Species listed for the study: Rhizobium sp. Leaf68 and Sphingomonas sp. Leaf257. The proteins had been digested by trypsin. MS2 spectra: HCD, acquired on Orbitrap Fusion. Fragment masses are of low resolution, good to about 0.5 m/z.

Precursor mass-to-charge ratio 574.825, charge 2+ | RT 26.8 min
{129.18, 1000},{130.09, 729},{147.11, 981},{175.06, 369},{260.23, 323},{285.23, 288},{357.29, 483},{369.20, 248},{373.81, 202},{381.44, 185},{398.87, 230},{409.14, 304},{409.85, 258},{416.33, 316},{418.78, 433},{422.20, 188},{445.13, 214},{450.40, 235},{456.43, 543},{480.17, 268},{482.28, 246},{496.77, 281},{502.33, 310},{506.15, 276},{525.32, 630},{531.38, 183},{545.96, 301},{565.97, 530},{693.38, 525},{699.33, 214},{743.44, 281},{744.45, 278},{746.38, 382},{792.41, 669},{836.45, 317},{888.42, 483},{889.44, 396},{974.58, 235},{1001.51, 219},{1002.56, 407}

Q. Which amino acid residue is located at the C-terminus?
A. Lysine, symbol K.

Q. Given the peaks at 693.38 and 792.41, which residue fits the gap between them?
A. The separation is 99.03, consistent with valine (V) at residue mass 99.07.

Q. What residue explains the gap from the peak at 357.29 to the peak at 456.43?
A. Gap of 99.14 observed, consistent with residue mass 99.07 for valine (V).

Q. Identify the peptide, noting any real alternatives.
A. VGGVHQDVPLK
Certainty: 99%

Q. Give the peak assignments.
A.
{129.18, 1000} a2 or y1-H2O,{130.09, 729} ?,{147.11, 981} y1,{175.06, 369} ?,{260.23, 323} y2,{285.23, 288} a4,{357.29, 483} y3,{369.20, 248} ?,{373.81, 202} ?,{381.44, 185} ?,{398.87, 230} ?,{409.14, 304} ?,{409.85, 258} y7-H2O^2+,{416.33, 316} ?,{418.78, 433} y7^2+,{422.20, 188} ?,{445.13, 214} ?,{450.40, 235} b5,{456.43, 543} y4,{480.17, 268} ?,{482.28, 246} ?,{496.77, 281} y9^2+,{502.33, 310} ?,{506.15, 276} ?,{525.32, 630} y10^2+,{531.38, 183} ?,{545.96, 301} ?,{565.97, 530} precursor-H2O^2+,{693.38, 525} b7,{699.33, 214} y6,{743.44, 281} ?,{744.45, 278} ?,{746.38, 382} ?,{792.41, 669} b8,{836.45, 317} y7,{888.42, 483} ?,{889.44, 396} ?,{974.58, 235} y9-H2O or a10,{1001.51, 219} ?,{1002.56, 407} b10

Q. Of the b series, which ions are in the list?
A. b5, b7, b8 and b10.

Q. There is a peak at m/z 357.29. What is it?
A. Ion y3 is the peak at m/z 357.29: the last 3 residues (PLK), charge 1+.

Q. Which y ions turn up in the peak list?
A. y1, y2, y3, y4, y6, y7, y9 and y10.